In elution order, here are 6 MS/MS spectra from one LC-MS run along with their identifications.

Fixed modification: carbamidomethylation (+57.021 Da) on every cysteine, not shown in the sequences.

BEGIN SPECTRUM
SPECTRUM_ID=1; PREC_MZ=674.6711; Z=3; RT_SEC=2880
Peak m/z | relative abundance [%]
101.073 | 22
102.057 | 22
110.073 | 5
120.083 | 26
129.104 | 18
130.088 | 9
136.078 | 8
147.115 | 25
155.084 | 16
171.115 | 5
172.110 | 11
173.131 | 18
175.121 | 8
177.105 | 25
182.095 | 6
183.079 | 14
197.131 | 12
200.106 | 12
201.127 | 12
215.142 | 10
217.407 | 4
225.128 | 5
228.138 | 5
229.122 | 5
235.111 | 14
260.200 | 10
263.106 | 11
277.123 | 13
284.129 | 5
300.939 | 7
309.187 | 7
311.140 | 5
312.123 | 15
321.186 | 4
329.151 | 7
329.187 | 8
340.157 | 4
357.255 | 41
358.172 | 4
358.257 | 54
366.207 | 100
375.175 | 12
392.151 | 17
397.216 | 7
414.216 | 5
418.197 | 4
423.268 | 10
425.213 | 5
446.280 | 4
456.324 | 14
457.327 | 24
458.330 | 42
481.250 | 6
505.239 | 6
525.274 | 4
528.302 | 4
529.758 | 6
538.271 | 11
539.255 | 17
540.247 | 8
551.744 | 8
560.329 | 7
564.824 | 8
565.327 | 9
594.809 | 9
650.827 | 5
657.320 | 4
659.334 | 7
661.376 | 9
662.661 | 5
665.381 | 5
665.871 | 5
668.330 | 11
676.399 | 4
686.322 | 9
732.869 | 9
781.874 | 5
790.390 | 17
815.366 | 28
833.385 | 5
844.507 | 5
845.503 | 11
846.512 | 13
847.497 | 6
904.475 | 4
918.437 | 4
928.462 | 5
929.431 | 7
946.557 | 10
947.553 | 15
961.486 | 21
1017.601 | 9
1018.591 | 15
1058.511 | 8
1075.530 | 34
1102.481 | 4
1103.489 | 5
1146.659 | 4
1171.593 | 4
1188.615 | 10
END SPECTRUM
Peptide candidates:
1. QAEIDFEINGNETHYLK picked at isotope +1 [firm, 99%]
What each peak is: y_1 (147.115), y_2 (260.200), y_3 (423.268), y_4 (560.329), y_5 (661.376), y_7 (904.475), y_8 (961.486), y_8++ (481.250), y_9 (1075.530), y_9++ (538.271), y_10 (1188.615), y_10++ (594.809), y_11++ (659.334), y_12++ (732.869), y_13++ (790.390), b_2 (200.106), b_3 (329.151), b_7 (833.385), y_1-H2O (129.104), y_1-NH3 (130.088), y_9-NH3 (1058.511), y_9-NH3++ (529.758), y_10-NH3 (1171.593), y_11-NH3++ (650.827), y_13-NH3++ (781.874), b_2-H2O (182.095), b_2-NH3 (183.079), b_3-H2O (311.140), b_3-NH3 (312.123), b_4-NH3 (425.213), b_5-H2O (539.255), b_6-H2O (686.322), b_7-H2O (815.366), b_8-H2O (928.462), b_8-NH3 (929.431), a_1 (101.073), a_2 (172.110), precursor-H2O+++ (668.330), int. DFE (392.151), int. EIDF (505.239), Imm-E (102.057), Imm-H (110.073), Imm-F (120.083), Imm-Y (136.078)

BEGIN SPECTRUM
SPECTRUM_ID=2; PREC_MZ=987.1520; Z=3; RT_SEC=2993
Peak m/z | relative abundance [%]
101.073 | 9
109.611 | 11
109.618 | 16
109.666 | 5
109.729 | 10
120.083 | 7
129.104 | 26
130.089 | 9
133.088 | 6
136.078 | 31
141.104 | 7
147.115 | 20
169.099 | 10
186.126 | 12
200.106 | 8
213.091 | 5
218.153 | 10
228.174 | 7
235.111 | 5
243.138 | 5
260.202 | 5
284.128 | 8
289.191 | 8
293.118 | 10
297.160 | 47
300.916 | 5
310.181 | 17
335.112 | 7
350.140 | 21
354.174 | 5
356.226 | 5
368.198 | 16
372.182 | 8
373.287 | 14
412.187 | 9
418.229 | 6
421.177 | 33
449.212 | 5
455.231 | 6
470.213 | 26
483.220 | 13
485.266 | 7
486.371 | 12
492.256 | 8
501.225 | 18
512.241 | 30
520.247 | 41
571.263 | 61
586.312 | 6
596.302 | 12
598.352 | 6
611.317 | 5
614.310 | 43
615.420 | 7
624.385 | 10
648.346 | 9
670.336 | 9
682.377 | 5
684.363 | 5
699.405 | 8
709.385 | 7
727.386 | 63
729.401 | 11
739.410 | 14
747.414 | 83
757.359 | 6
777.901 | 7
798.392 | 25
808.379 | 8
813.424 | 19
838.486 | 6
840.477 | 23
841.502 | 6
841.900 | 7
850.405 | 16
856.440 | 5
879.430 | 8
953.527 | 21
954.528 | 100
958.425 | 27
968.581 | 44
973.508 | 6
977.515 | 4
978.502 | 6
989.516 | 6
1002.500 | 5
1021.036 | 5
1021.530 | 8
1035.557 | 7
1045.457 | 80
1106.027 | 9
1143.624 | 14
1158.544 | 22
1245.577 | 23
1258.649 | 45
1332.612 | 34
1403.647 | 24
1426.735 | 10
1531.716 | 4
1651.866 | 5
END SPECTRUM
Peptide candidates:
1. ADYAVKVPEGLDPAQASSISCAGVTCYK picked at isotope +2 [firm, 99%]
What each peak is: y_1 (147.115), y_2 (310.181), y_3 (470.213), y_4 (571.263), y_5 (670.336), y_7 (798.392), y_8 (958.425), y_9 (1045.457), y_10 (1158.544), y_11 (1245.577), y_12 (1332.612), y_13 (1403.647), y_14 (1531.716), y_16++ (850.405), y_21++ (1106.027), b_3 (350.140), b_4 (421.177), b_5 (520.247), b_6 (648.346), b_7 (747.414), b_9 (973.508), b_11 (1143.624), b_12 (1258.649), b_14 (1426.735), b_15++ (777.901), b_16++ (813.424), y_1-H2O (129.104), y_1-NH3 (130.089), y_14-H2O++ (757.359), b_7-H2O (729.401), a_5 (492.256), int. PA-CO (141.104), int. PA (169.099), int. AQ (200.106), int. DP (213.091), int. VK (228.174), int. YA (235.111), int. PEG (284.128), int. PAQ (297.160), int. PAQA (368.198), int. DPAQ (412.187), int. DYAV (449.212), int. PAQAS (455.231), int. PEGLD (512.241), Imm-Q (101.073), Imm-Y (136.078)

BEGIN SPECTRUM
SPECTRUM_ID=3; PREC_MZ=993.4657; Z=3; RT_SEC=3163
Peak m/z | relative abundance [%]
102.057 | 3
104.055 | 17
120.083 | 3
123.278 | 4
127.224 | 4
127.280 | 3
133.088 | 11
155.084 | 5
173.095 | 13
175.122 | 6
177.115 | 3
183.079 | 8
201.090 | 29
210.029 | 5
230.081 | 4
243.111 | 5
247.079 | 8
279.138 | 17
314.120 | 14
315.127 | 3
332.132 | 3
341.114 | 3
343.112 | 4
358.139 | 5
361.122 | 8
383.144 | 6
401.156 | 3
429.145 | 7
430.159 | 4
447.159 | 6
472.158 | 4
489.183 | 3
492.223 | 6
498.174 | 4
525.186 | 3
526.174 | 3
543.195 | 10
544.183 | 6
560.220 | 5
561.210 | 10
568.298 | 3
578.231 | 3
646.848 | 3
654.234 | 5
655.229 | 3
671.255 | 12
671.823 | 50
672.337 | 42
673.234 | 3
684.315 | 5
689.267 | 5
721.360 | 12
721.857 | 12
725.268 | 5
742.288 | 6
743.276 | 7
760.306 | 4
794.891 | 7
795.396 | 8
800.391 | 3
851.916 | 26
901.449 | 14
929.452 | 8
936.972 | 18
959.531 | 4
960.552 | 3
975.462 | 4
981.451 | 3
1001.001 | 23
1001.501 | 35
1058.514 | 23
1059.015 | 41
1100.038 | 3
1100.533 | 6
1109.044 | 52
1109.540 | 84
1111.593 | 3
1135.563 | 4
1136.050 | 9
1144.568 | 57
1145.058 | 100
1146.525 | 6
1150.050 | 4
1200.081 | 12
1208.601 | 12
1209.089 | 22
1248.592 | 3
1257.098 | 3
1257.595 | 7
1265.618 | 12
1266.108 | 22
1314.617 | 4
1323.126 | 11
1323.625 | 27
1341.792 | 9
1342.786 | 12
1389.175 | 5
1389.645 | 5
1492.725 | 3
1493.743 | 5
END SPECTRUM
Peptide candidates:
1. EAMDNQATDQAVNFVPERFENTYMR picked at isotope +2 [firm, 98%]
What each peak is: y_1 (175.122), y_5 (684.315), y_10++ (671.823), y_11++ (721.360), y_12++ (794.891), y_13++ (851.916), y_14++ (901.449), y_15++ (936.972), y_16++ (1001.001), y_17++ (1058.514), y_18++ (1109.044), y_19++ (1144.568), y_20++ (1208.601), y_21++ (1265.618), y_22++ (1323.126), b_2 (201.090), b_3 (332.132), b_4 (447.159), b_5 (561.210), b_6 (689.267), b_7 (760.306), y_18-H2O++ (1100.038), y_18-NH3++ (1100.533), y_19-H2O++ (1135.563), y_19-NH3++ (1136.050), y_20-NH3++ (1200.081), y_21-NH3++ (1257.098), y_22-NH3++ (1314.617), b_2-H2O (183.079), b_3-H2O (314.120), b_4-H2O (429.145), b_5-H2O (543.195), b_5-NH3 (544.183), b_6-H2O (671.255), b_7-H2O (742.288), b_7-NH3 (743.276), a_1 (102.057), a_2 (173.095), int. DNQ (358.139), int. MDN (361.122), int. MDNQ (489.183), Imm-M (104.055), Imm-F (120.083), y_11++ M+1 (721.857), y_12++ M+1 (795.396), y_16++ M+1 (1001.501), y_17++ M+1 (1059.015), y_18++ M+1 (1109.540), y_21-NH3++ M+1 (1257.595), y_22++ M+1 (1323.625)

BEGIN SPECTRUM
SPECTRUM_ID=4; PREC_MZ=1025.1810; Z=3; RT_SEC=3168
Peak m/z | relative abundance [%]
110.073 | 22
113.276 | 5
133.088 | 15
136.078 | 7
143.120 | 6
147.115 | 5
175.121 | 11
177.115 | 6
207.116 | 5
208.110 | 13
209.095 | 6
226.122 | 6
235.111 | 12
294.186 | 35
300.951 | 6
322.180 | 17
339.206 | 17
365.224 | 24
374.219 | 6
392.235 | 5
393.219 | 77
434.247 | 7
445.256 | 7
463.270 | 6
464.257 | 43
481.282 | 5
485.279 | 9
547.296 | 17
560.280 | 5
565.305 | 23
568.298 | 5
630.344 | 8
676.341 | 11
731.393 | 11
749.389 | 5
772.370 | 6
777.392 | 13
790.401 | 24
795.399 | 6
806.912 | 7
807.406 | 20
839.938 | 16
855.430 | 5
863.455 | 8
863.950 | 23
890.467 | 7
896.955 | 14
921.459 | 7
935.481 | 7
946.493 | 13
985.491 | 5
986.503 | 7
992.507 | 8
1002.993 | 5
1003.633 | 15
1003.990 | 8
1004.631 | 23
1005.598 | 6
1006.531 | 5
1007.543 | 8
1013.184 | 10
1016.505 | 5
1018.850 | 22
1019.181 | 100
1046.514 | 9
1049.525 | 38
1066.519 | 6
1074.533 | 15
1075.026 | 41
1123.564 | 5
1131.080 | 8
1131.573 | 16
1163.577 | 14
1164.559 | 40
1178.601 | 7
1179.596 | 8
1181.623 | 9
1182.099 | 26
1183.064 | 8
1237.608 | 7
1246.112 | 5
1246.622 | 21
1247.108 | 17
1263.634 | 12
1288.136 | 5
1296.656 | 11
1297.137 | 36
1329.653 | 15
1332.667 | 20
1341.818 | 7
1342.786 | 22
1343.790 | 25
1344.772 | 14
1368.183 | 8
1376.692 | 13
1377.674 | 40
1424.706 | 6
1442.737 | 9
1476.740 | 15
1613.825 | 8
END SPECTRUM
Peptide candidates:
1. QPLAATETLGSYDIHVNVN(+0.98)GGGFTGQAGAAR [firm, 98%]
What each peak is: y_1 (175.121), y_4 (374.219), y_5 (445.256), y_7 (630.344), y_8 (731.393), y_10 (935.481), y_11 (992.507), y_12 (1049.525), y_13 (1164.559), y_14 (1263.634), y_15 (1377.674), y_16 (1476.740), y_17 (1613.825), y_17++ (807.406), y_18++ (863.950), y_19++ (921.459), y_20++ (1002.993), y_21++ (1046.514), y_22++ (1075.026), y_23++ (1131.573), y_24++ (1182.099), y_25++ (1246.622), y_26++ (1297.137), y_27++ (1332.667), y_28++ (1368.183), y_29++ (1424.706), b_2 (226.122), b_3 (339.206), b_5 (481.282), y_18-NH3++ (855.430), y_22-NH3++ (1066.519), y_25-H2O++ (1237.608), y_26-H2O++ (1288.136), b_2-H2O (208.110), b_2-NH3 (209.095), b_3-NH3 (322.180), b_4-H2O (392.235), b_4-NH3 (393.219), b_5-H2O (463.270), b_5-NH3 (464.257), b_6-NH3 (565.305), b_8-NH3 (795.399), b_13-H2O (1329.653), b_14-H2O (1442.737), b_15-H2O++ (790.401), b_16-H2O++ (839.938), b_17-H2O++ (896.955), b_18-H2O++ (946.493), b_23-NH3++ (1163.577), precursor-H2O+++ (1019.181), Imm-H (110.073), Imm-Y (136.078)

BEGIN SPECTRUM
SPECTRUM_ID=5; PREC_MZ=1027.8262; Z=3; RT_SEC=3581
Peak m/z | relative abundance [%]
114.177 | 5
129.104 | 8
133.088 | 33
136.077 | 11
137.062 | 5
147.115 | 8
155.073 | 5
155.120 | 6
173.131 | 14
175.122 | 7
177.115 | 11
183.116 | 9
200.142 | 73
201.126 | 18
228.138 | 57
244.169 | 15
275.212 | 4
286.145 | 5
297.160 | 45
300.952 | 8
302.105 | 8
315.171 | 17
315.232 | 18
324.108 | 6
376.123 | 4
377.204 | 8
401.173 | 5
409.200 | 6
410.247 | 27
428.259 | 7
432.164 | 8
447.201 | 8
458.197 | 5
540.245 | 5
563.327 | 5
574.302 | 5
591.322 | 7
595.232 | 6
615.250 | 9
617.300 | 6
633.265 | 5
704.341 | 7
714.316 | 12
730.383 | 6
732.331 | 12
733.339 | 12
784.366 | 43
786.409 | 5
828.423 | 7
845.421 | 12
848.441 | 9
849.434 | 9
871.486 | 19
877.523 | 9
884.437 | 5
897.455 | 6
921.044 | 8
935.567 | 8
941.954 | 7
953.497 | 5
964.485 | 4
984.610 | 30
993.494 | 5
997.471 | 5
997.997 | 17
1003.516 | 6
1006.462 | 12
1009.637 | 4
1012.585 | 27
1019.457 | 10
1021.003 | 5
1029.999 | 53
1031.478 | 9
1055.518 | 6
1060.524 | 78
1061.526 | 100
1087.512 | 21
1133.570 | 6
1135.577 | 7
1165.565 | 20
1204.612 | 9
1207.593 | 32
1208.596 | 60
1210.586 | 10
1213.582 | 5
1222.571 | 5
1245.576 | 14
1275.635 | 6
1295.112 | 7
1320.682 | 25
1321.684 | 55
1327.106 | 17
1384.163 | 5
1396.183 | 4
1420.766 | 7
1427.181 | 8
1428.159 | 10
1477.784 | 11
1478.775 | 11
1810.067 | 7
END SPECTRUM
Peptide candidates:
1. NISLYCGVDPTGDSM(+15.99)HIGHLIPFMMMK picked at isotope +1 [good, 90%]
What each peak is: y_1 (147.115), y_3 (409.200), y_4 (540.245), y_6 (784.366), y_7 (897.455), y_9++ (574.302), y_10 (1204.612), y_18++ (1029.999), y_19++ (1087.512), y_21++ (1165.565), y_22++ (1245.576), y_23++ (1327.106), y_25++ (1427.181), b_2 (228.138), b_3 (315.171), b_4 (428.259), b_5 (591.322), y_1-H2O (129.104), y_18-CH4SO++ (997.997), y_18-H2O++ (1021.003), y_19-CH4SO++ (1055.518), y_22-CH4SO++ (1213.582), y_23-CH4SO++ (1295.112), b_3-H2O (297.160), b_4-H2O (410.247), b_6-H2O (733.339), a_2 (200.142), a_5 (563.327), int. CGVD (432.164), int. PTGDS (458.197), Imm-Y (136.077)

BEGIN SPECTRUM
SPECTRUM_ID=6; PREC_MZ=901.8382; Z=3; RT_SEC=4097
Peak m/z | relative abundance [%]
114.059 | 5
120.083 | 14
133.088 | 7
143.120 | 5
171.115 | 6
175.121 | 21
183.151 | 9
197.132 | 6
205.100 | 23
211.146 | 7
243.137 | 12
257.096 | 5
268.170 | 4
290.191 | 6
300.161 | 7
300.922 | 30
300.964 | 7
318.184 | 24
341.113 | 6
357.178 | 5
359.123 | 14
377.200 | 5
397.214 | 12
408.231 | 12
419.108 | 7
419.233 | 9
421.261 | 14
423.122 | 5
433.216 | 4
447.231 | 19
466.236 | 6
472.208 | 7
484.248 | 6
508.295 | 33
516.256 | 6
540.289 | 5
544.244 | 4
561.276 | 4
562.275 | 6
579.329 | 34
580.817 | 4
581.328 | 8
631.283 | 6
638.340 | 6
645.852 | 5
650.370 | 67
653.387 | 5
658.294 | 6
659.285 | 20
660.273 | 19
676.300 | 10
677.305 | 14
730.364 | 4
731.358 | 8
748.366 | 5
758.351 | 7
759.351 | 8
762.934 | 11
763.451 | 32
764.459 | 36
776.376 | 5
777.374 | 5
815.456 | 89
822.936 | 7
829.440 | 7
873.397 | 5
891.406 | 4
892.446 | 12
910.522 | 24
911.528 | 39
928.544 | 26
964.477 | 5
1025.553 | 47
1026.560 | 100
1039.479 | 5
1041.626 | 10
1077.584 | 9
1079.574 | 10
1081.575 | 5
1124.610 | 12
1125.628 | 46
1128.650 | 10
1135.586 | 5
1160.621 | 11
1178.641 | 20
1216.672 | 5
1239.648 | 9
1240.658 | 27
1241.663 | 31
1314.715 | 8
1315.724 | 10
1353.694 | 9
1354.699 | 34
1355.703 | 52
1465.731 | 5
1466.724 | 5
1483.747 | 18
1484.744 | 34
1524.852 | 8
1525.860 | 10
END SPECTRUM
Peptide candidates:
1. VPPHIEYQLTPLGESLLPVIEAMR picked at isotope +1 [firm, 99%]
What each peak is: y_1 (175.121), y_3 (377.200), y_7 (815.456), y_7++ (408.231), y_8 (928.544), y_9 (1041.626), y_10 (1128.650), y_12 (1314.715), y_14 (1524.852), y_14++ (762.934), b_2 (197.132), b_8 (964.477), b_9 (1077.584), b_10 (1178.641), b_11++ (638.340), y_8-H2O (910.522), y_8-NH3 (911.528), y_11-NH3 (1240.658), b_10-H2O (1160.621), b_10-H2O++ (580.817), b_15-NH3++ (822.936), int. PLG (268.170), int. LGE (300.161), int. PLGE (397.214), int. PLGES (484.248), y_11-NH3 M+1 (1241.663), y_12 M+1 (1315.724), y_14 M+1 (1525.860)

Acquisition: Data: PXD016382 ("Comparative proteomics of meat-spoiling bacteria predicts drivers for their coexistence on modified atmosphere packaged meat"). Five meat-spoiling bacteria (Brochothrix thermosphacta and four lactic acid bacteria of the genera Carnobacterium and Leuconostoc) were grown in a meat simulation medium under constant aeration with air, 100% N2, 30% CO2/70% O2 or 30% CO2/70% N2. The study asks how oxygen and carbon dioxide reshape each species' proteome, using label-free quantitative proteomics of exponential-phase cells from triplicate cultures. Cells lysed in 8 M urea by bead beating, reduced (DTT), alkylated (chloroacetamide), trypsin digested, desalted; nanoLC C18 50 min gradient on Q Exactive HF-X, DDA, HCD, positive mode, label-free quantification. The sample: material: bacterial cells; medium: meat simulation medium; time: exponential growth phase. enzyme=trypsin. Acquired on Q Exactive HF-X with HCD.